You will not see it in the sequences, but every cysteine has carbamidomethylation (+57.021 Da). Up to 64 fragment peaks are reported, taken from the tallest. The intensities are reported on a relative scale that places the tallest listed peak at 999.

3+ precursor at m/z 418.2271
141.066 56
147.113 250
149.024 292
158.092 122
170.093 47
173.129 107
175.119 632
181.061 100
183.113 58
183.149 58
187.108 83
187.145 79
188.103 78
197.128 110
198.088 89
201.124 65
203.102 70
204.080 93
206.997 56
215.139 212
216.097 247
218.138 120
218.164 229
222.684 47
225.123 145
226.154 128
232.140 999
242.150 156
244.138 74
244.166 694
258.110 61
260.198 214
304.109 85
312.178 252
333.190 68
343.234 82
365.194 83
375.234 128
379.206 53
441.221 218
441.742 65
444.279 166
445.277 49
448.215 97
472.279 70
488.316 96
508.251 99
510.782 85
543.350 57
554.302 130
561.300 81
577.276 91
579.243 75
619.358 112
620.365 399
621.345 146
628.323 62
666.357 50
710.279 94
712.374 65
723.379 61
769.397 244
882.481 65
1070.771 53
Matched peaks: y(1) 175.119, y(2) 312.178, y(3) 441.221, y(4) 554.302, y(6) 712.374, y(7) 769.397, y(8) 882.481, y(8) 2+ 441.742, b(2) 242.150, y(1)-NH3 158.092, b(2)-NH3 225.123, GGT-H2O internal 198.088, GGT internal 216.097
Proposed sequence: LQELGGTLEHR (99%)
Mods: none | Molecular formula: C53H89N17O18 | Calculated mass: 1251.6571 Da | Matched intensity: 26% | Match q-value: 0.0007 | Protein: Thiamine-triphosphatase (THTPA, Q8MKF1) | Location: 22-32 | Neutral mass: 1251.659 Da | Order taken from the database: L1-Q2, G6-T7

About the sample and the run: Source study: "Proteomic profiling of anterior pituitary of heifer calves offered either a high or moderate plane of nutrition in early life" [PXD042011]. The sample was sourced from Bos taurus. Recorded for this sample: material: anterior pituitary; time: 21 weeks of age. Digestion of the proteins employed trypsin. Instrument and fragmentation method: Q Exactive HF, HCD.